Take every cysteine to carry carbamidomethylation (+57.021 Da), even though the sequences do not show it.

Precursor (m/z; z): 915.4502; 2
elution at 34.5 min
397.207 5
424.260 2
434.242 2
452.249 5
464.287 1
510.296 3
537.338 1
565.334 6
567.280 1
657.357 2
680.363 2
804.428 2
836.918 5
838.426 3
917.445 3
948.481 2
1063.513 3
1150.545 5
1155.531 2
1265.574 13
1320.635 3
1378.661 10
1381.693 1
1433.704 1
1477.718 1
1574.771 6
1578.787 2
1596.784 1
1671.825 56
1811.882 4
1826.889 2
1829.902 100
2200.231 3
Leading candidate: no reliable match
Neutral mass: 1828.886 Da

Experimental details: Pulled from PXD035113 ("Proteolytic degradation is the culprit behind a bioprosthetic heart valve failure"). Species of origin: Homo sapiens. Proteolytic enzyme: trypsin. These spectra were measured on maXis.